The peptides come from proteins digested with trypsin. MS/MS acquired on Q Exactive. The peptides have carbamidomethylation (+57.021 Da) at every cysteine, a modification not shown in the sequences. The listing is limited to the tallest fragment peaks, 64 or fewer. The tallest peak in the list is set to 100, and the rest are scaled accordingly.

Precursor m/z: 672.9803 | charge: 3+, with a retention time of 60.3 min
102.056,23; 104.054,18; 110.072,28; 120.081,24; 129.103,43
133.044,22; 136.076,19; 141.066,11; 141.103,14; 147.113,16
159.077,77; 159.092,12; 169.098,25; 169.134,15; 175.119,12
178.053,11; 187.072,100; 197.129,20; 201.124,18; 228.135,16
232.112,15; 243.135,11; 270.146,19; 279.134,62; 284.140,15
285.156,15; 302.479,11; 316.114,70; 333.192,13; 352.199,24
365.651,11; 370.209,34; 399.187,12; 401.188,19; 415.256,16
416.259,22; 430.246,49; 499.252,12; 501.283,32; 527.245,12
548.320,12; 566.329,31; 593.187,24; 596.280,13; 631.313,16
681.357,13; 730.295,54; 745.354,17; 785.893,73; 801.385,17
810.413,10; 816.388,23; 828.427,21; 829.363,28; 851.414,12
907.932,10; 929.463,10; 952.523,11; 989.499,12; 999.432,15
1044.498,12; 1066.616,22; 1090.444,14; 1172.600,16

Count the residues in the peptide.
It contains 18 residues.

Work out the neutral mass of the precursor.
The expression (m/z − 1.00728) × 3 evaluates to 2015.919 Da.

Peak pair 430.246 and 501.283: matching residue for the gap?
Subtraction gives 71.037, which matches the residue mass of alanine (A) (71.037).

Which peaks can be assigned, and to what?
imm E: 102.056
imm M: 104.054
y1-H2O: 129.103
y1: 147.113
a2: 159.077
imm W: 159.092
b2: 187.072
internal PAT: 270.146
b3: 316.114
y2: 333.192
internal PATE: 399.187
internal MPAT: 401.188
y3: 430.246
y4: 501.283
y6: 745.354
y14^2: 785.893
y7: 816.388
y15^2: 851.414
y9: 1044.498
y10: 1172.600

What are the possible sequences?
DAEMPATEKDLAEDAPWK, 0.99

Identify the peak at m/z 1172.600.
m/z 1172.600 = y10; the last 10 residues (KDLAEDAPWK), charge 1+.

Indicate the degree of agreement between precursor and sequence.
Using the theoretical m/z of 672.9788, one obtains an error of +2.2 ppm.

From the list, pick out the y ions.
y1, y2, y3, y4, y6, y7, y9, y10, y14 and y15.

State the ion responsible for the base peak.
m/z 187.072 is identified as b2, representing the first 2 residues (DA), charge 1+.